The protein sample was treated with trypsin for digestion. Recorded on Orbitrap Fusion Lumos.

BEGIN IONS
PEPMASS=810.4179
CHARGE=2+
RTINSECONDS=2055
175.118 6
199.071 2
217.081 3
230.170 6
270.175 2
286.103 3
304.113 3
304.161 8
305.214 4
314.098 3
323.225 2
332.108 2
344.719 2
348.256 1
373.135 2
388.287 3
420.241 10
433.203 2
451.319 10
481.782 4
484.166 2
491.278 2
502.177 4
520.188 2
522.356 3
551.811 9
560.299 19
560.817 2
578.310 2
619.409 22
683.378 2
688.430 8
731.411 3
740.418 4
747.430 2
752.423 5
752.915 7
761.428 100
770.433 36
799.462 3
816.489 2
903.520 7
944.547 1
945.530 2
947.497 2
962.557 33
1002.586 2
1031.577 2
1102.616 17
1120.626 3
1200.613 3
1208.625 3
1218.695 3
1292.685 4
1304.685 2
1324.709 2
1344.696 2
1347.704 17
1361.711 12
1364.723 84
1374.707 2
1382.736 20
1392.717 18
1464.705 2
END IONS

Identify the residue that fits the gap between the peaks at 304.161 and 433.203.
Peak-to-peak difference 129.042; matches glutamate (E), residue mass 129.043.

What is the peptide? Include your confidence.
1. (tmtpro)-DAS(ph)PK(tmtpro)EER, 0.99

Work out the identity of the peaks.
- 175.118: y1
- 304.161: y2
- 305.214: whole tag
- 420.241: b1
- 433.203: y3
- 481.782: y5^2
- 491.278: b2
- 551.811: y7-98^2
- 560.299: b3-98
- 761.428: precursor-98^2
- 944.547: y5-18
- 945.530: y5-17
- 962.557: y5
- 1031.577: y6-98
- 1102.616: y7-98
- 1218.695: b6-98

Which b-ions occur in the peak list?
b1 and b2.

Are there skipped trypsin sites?
The missed-cleavage count is 1, with no cut after K5.

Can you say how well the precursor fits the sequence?
Theory gives m/z 810.4179; the error is then 0.0 ppm.